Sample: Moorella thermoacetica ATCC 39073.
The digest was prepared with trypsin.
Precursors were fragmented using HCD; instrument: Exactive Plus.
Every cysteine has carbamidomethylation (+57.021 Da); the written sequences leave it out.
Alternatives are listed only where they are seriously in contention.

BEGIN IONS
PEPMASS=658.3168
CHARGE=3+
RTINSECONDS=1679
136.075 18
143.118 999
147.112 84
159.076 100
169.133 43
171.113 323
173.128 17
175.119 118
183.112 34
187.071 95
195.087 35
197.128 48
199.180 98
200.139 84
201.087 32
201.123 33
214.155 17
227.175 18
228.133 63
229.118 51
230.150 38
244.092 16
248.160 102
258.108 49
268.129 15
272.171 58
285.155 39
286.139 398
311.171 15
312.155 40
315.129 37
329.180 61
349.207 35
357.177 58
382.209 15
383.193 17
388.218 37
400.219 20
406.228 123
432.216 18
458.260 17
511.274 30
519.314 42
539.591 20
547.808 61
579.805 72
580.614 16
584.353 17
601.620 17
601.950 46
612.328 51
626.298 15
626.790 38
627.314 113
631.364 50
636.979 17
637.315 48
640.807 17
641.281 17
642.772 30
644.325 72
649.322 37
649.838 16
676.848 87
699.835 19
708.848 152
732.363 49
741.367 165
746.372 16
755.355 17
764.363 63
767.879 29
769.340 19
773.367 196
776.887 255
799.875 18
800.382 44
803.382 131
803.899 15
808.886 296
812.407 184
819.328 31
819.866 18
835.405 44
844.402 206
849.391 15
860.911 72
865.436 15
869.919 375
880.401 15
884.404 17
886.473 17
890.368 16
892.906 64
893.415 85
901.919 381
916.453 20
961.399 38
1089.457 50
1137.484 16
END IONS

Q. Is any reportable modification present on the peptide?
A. The answer is yes: oxidation on M14.

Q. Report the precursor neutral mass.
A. M = (m/z − 1.00728) × 3 = 1971.929 Da.

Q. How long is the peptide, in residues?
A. It has 19 residues.

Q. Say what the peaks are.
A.
  143.118 a2
  147.112 y1
  159.076 internal-GT
  171.113 b2
  187.071 internal-DA
  201.087 internal-AE
  201.123 internal-LD-CO
  229.118 internal-LD
  230.150 y2-H2O
  248.160 y2
  258.108 internal-DAA
  268.129 b3-H2O
  286.139 b3
  329.180 a4
  349.207 y3
  357.177 b4
  388.218 y4-H2O
  406.228 y4
  511.274 y10++
  519.314 y5
  547.808 y11-CH4SO++
  579.805 y11++
  612.328 y12-CH4SO++
  636.979 parent-CH4SO+++
  644.325 y12++
  649.322 y6-NH3
  676.848 y13-CH4SO++
  699.835 y13-H2O++
  708.848 y13++
  741.367 y14-CH4SO++
  764.363 y14-H2O++
  773.367 y14++
  776.887 y15-CH4SO++
  799.875 y15-H2O++
  808.886 y15++
  812.407 y16-CH4SO++
  835.405 y16-H2O++
  844.402 y16++
  865.436 y9
  869.919 y17-CH4SO++
  892.906 y17-H2O++
  893.415 y17-H2O++ iso1
  901.919 y17++

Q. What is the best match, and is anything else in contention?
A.
  GLDAAEEEHRGAAM[Oxidation]IGTTK (99%)